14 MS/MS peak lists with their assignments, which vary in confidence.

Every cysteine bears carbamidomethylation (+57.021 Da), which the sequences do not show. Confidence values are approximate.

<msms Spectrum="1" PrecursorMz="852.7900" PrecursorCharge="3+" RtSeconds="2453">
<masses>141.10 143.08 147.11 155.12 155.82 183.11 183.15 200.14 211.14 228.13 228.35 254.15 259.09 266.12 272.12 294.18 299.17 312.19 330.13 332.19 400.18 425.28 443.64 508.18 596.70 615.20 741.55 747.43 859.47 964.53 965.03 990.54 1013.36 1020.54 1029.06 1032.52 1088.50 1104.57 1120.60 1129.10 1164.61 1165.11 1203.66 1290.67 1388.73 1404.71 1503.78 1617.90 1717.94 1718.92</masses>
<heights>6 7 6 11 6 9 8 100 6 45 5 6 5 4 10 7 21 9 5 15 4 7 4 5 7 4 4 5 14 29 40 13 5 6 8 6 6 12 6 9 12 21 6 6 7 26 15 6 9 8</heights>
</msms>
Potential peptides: {"NIAAEEPITLVNSVNPYRIEGQK selected as M+1": "99%"}
Peak assignments: 143.08 internal-AA, 147.11 y1, 183.15 internal-PI-CO, 200.14 a2, 211.14 internal-PI, 228.13 b2, 259.09 internal-EE, 272.12 internal-AAE, 294.18 internal-PIT-H2O, 299.17 b3, 312.19 internal-PIT, 330.13 internal-AEE, 332.19 y3, 425.28 internal-PITL, 859.47 y15²⁺, 964.53 y17²⁺, 965.03 y17²⁺+i, 990.54 y8, 1020.54 y18-NH3²⁺, 1029.06 y18²⁺, 1104.57 y9, 1120.60 y20-NH3²⁺, 1129.10 y20²⁺, 1164.61 y21²⁺, 1165.11 y21²⁺+i, 1203.66 y10, 1290.67 y11, 1404.71 y12, 1503.78 y13, 1717.94 y15

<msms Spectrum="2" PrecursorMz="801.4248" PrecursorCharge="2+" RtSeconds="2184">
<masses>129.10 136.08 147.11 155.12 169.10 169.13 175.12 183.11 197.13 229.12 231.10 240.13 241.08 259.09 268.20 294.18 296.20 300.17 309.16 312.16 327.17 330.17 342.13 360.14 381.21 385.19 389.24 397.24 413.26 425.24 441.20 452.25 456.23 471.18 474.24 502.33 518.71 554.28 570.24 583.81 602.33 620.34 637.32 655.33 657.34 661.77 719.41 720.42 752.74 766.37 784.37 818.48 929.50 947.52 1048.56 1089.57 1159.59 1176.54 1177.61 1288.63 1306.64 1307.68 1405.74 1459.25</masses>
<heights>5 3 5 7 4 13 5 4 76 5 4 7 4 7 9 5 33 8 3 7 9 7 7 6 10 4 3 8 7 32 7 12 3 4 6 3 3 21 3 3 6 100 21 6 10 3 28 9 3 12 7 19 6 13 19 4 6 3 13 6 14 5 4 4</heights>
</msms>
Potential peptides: {"[+26.0157]-LGVEETEVVPAASFK": "90%"}
Peak assignments: 129.10 y1-H2O, 147.11 y1, 169.10 internal-PA, 169.13 a2, 197.13 b2, 229.12 internal-VE, 231.10 internal-ET, 240.13 internal-PAA, 241.08 internal-EE-H2O, 259.09 internal-EE, 268.20 a3, 294.18 y2, 296.20 b3, 312.16 internal-TEV-H2O, 327.17 internal-PAAS, 330.17 internal-TEV, 342.13 internal-EET-H2O, 360.14 internal-EET, 381.21 y3, 397.24 a4, 425.24 b4, 452.25 y4, 474.24 internal-PAASF, 554.28 b5, 602.33 y6-H2O, 620.34 y6, 637.32 b6-H2O, 655.33 b6, 719.41 y7, 766.37 b7-H2O, 784.37 b7, 818.48 y8, 929.50 y9-H2O, 947.52 y9, 1048.56 y10, 1159.59 y11-H2O, 1177.61 y11, 1288.63 y12-H2O, 1306.64 y12, 1405.74 y13

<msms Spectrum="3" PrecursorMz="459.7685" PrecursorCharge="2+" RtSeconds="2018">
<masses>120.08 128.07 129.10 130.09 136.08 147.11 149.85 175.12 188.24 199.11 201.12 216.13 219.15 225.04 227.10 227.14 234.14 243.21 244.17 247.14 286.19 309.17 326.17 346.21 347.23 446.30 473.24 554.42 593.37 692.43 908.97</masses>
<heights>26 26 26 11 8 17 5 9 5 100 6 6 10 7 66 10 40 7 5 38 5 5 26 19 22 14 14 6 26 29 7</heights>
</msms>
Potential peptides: {"[+26.0157]-AEVFVLSK": "90%"}
Peak assignments: 120.08 Imm-F, 129.10 y1-H2O, 130.09 y1-NH3, 147.11 y1, 199.11 a2, 201.12 internal-LS, 216.13 y2-H2O, 219.15 internal-VF-CO, 227.10 b2, 234.14 y2, 247.14 internal-VF, 326.17 b3, 346.21 internal-VFV, 347.23 y3, 446.30 y4, 473.24 b4, 593.37 y5, 692.43 y6

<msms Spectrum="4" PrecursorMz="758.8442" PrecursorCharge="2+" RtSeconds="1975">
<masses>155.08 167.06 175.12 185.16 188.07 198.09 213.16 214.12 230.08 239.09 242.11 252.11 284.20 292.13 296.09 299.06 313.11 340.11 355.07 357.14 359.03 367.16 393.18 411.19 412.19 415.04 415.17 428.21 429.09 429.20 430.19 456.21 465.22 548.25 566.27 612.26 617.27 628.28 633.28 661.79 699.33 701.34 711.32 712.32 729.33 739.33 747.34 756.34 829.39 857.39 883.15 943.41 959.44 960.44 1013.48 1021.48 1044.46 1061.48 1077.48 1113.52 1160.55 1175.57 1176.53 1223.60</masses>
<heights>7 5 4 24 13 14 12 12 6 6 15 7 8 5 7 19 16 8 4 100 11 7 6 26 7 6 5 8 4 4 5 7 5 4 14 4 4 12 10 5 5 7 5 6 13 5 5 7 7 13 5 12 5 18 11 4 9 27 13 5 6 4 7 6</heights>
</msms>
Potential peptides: {"[+26.0157]-TNDVTGGVNHYQW": "85%"}
Peak assignments: 214.12 a2, 242.11 b2, 340.11 b3-NH3, 357.14 b3, 415.17 internal-NHY, 428.21 a4, 430.19 internal-NDVT, 456.21 b4, 633.28 y4, 943.41 y8-NH3, 960.44 y8, 1021.48 b10, 1044.46 y9-NH3, 1061.48 y9, 1160.55 y10

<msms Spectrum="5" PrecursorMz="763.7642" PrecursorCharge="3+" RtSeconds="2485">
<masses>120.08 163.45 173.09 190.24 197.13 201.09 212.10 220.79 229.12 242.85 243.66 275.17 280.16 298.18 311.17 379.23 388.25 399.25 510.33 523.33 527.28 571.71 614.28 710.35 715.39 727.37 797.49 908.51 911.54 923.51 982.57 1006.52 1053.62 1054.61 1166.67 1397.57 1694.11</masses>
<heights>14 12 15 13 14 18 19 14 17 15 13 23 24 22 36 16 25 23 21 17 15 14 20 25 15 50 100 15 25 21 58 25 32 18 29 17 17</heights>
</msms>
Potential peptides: {"AENGELIPVTVIAANPNVVLQK": "90%"}
Peak assignments: 173.09 a2, 197.13 internal-PV, 201.09 b2, 212.10 internal-NP, 275.17 y2, 280.16 internal-PVT-H2O, 298.18 internal-PVT, 311.17 internal-PNV, 388.25 y3, 399.25 y7²⁺, 510.33 internal-PVTVI, 614.28 b6, 710.35 b7-NH3, 727.37 b7, 797.49 y7, 911.54 y8, 982.57 y9, 1006.52 b10-H2O, 1053.62 y10, 1166.67 y11

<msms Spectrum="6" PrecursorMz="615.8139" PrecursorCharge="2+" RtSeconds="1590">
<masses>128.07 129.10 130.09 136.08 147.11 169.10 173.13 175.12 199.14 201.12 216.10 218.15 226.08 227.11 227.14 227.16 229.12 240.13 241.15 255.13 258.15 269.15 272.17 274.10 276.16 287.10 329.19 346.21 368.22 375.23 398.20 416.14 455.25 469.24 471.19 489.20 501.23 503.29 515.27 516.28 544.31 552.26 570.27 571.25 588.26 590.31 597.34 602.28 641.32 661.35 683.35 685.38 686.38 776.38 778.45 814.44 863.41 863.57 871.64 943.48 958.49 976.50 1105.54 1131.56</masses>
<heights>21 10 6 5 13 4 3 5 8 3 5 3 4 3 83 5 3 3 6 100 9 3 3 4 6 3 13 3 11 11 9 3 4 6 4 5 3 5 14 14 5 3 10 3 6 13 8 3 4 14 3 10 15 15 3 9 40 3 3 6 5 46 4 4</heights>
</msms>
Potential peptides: {"[+26.0157]-VELSDASQVEK": "85%"}
Peak assignments: 129.10 y1-H2O, 130.09 y1-NH3, 147.11 y1, 173.13 internal-LS-CO, 201.12 internal-LS, 216.10 internal-SQ, 227.14 a2, 229.12 internal-VE, 255.13 b2, 258.15 y2-H2O, 274.10 internal-SDA, 276.16 y2, 368.22 b3, 375.23 y3, 455.25 b4, 503.29 y4, 552.26 b5-H2O, 570.27 b5, 590.31 y5, 641.32 b6, 661.35 y6, 776.38 y7, 863.41 y8, 958.49 y9-H2O, 976.50 y9, 1105.54 y10

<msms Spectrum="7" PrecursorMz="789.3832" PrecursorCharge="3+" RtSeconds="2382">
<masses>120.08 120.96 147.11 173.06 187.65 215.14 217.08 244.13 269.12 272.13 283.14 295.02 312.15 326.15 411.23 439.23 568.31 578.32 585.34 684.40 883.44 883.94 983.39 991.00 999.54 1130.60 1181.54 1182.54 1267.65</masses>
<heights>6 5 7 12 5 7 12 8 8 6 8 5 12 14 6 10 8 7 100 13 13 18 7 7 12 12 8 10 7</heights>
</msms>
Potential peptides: {"DGVDTIYFTSHMDTVVPGNGIK": "90%"}
Peak assignments: 120.08 Imm-F, 147.11 y1, 173.06 b2, 215.14 internal-TI, 217.08 internal-DT, 244.13 a3, 269.12 internal-PGN, 272.13 b3, 326.15 internal-TSH, 439.23 internal-PGNGI, 568.31 y6-NH3, 585.34 y6, 684.40 y7, 883.44 y16²⁺, 883.94 y16²⁺+i, 999.54 y10, 1130.60 y11, 1267.65 y12

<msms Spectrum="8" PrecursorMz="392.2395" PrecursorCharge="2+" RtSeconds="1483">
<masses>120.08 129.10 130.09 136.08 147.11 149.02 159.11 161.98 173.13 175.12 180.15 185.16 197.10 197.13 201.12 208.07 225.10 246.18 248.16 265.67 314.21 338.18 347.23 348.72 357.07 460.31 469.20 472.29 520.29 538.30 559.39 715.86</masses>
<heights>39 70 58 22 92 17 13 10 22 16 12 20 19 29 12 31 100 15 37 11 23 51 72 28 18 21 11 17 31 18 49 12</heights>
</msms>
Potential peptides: {"SHLVTVK": "99%"}
Peak assignments: 129.10 y1-H2O, 130.09 y1-NH3, 147.11 y1, 173.13 internal-VT-CO, 197.10 a2, 201.12 internal-VT, 225.10 b2, 246.18 y2, 314.21 internal-LVT, 338.18 b3, 347.23 y3, 348.72 y6²⁺, 520.29 b5-H2O, 538.30 b5, 559.39 y5

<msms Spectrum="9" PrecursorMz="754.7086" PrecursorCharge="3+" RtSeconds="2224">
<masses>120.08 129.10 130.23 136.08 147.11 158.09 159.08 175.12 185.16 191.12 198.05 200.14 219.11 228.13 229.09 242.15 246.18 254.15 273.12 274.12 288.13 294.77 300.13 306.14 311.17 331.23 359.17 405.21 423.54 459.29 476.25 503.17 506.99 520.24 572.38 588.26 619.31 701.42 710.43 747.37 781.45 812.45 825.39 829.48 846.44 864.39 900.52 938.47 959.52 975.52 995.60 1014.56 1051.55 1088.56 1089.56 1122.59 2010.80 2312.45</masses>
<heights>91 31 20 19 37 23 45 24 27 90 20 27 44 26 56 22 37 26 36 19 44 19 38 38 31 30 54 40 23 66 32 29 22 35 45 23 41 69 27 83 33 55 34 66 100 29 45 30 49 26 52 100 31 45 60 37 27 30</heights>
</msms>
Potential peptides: {"M[+15.9949]GGDQVTIQNLEIVQVDTER selected as M+1": "90%"}
Peak assignments: 158.09 y1-NH3, 175.12 y1, 405.21 y3, 520.24 y4, 619.31 y5, 747.37 y6, 846.44 y7, 959.52 y8, 1088.56 y9, 1089.56 y9+i

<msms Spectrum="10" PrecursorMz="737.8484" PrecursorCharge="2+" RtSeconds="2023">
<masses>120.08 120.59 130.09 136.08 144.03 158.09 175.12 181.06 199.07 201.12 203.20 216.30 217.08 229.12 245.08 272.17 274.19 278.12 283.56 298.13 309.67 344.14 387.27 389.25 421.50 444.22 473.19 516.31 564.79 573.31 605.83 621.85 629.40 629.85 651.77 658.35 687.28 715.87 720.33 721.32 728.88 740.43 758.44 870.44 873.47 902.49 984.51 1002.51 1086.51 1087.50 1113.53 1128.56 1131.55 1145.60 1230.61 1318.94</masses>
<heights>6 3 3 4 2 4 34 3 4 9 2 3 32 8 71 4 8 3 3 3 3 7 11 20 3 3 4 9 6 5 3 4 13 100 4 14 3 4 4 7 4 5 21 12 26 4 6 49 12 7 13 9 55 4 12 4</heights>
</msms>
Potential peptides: {"DEVEEDELELVR": "99%"}
Peak assignments: 158.09 y1-NH3, 175.12 y1, 201.12 internal-EV-CO, 217.08 a2, 229.12 internal-EV, 245.08 b2, 274.19 y2, 344.14 b3, 387.27 y3, 473.19 b4, 516.31 y4, 629.40 y5, 740.43 y6-H2O, 758.44 y6, 873.47 y7, 984.51 y8-H2O, 1002.51 y8, 1113.53 y9-H2O, 1131.55 y9, 1230.61 y10

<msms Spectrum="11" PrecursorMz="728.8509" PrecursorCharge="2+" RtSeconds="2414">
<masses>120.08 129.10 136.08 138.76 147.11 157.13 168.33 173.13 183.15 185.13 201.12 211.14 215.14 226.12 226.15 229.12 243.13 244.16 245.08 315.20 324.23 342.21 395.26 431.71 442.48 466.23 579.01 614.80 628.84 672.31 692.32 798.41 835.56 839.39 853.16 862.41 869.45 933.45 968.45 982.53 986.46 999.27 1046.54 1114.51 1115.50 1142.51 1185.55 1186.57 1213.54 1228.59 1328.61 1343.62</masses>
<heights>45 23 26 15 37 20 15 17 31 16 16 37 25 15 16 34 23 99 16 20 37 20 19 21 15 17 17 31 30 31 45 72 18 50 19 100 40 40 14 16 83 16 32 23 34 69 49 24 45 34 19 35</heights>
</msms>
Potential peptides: {"IDLEFFPEEAPK, carrying a sodium ion in place of a proton (+21.982 Da) at an undetermined site": "90%"}
Peak assignments: 120.08 Imm-F, 129.10 y1-H2O, 147.11 y1, 201.12 a2, 215.14 internal-LE-CO, 226.15 y2-H2O, 229.12 b2, 243.13 internal-LE, 244.16 y2, 315.20 y3, 342.21 b3, 466.23 y4, 614.80 y10²⁺, 672.31 y11²⁺, 692.32 y6, 839.39 y7, 968.45 y8-H2O, 986.46 y8, 1114.51 a9, 1115.50 y9, 1142.51 b9, 1185.55 a10, 1213.54 b10, 1228.59 y10, 1343.62 y11

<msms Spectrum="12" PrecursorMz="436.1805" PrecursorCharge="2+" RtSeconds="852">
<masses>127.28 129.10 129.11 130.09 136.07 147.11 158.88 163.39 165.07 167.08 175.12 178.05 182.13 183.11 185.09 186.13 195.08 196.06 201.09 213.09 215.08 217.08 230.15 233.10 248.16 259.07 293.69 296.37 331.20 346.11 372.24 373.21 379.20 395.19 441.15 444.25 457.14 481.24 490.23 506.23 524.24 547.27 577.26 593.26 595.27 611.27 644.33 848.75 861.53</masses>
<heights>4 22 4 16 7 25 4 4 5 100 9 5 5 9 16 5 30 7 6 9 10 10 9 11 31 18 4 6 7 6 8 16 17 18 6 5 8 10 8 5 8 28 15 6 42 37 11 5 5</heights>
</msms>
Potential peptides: {"EM[+15.9949]SEMTK": "95%"}
Peak assignments: 129.10 y1-H2O, 130.09 y1-NH3, 147.11 y1, 213.09 b2-CH4SO, 230.15 y2-H2O, 248.16 y2, 259.07 b2-H2O, 346.11 b3-H2O, 379.20 y3, 490.23 y4-H2O, 577.26 y5-H2O, 595.27 y5

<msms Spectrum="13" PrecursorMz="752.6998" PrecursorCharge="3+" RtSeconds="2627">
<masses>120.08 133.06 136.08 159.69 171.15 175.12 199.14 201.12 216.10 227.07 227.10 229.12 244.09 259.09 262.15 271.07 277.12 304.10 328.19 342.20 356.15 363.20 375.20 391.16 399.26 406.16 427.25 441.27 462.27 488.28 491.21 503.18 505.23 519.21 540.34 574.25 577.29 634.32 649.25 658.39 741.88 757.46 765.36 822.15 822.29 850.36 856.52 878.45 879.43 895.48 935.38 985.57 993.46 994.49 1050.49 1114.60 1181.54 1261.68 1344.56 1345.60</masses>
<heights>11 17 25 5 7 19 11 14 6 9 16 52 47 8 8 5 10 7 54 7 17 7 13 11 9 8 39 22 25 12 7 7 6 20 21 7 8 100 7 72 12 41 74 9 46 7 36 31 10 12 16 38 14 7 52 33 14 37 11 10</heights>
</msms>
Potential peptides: {"VEVVIPEEYM[+15.9949]GDIMGDVTSR selected as M+1": "85%", "VEVVIP[+15.9949]EEYMGDIMGDVTSR selected as M+1": "5%"}
The fragments leave the site open.
Peak assignments for the first candidate: 136.08 Imm-Y, 171.15 internal-VV-CO, 175.12 y1, 199.14 internal-VV, 201.12 a2, 227.10 internal-PE, 229.12 b2, 259.09 internal-EE, 262.15 y2, 304.10 internal-MGD, 328.19 b3, 356.15 internal-PEE, 363.20 y3, 399.26 a4, 427.25 b4, 441.27 internal-EVVI, 462.27 y4, 519.21 internal-PEEY, 540.34 b5, 577.29 y5, 634.32 y6, 765.36 y7, 878.45 y8, 895.48 b8, 993.46 y9, 1050.49 y10

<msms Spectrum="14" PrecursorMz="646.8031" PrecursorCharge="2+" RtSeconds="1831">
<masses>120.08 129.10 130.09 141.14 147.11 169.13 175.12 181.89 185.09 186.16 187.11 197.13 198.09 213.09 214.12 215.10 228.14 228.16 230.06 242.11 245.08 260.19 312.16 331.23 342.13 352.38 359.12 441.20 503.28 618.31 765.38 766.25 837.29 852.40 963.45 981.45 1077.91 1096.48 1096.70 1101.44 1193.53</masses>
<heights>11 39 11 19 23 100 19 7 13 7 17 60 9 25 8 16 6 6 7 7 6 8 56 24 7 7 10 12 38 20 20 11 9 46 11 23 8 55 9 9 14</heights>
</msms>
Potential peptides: {"[+26.0157]-VADESFDGDALK": "60%"}
Peak assignments: 120.08 Imm-F, 129.10 y1-H2O, 130.09 y1-NH3, 147.11 y1, 169.13 a2, 197.13 b2, 245.08 internal-DE, 260.19 y2, 312.16 b3, 331.23 y3, 441.20 b4, 503.28 y5, 618.31 y6, 765.38 y7, 852.40 y8, 963.45 y9-H2O, 981.45 y9, 1096.48 y10

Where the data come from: Proteins were digested with trypsin. How were the spectra acquired? On Q Exactive HF, using HCD.